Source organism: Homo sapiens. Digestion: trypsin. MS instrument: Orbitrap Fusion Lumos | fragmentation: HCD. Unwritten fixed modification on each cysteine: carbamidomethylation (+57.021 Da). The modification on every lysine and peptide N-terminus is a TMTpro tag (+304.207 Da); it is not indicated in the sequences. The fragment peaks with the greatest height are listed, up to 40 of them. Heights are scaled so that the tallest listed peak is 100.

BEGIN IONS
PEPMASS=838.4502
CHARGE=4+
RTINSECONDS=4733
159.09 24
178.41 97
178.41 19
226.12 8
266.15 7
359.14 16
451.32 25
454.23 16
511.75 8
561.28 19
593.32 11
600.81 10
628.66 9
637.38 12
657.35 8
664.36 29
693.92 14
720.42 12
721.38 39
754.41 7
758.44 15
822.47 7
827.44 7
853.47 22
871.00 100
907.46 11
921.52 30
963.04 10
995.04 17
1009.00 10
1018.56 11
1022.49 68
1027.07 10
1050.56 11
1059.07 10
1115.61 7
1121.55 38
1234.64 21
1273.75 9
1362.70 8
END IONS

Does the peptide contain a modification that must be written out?
Yes, the peptide bears oxidation on M12.

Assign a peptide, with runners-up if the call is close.
GSGSAGWDVIQM[+15.9949]TPQEIAVNLRPGDK
Est. probability: 99%

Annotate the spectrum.
imm(W) (159.09), internal-PQ (226.12), internal-GWD (359.14), y1 (451.32), b4 (593.32), y9 2+ (637.38), b5 (664.36), y10 2+ (693.92), y4 (720.42), b6 (721.38), y11 2+ (758.44), y12 2+ (822.47), y13 2+ (871.00), b7 (907.46), y14 2+ (921.52), y15-CH4SO 2+ (963.04), y15 2+ (995.04), b8 (1022.49), y16-CH4SO 2+ (1027.07), y16-NH3 2+ (1050.56), y16 2+ (1059.07), y17 2+ (1115.61), b9 (1121.55), b10 (1234.64), y9 (1273.75), b11 (1362.70)

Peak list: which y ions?
y1, y4, y9, y10, y11, y12, y13, y14, y15, y16 and y17.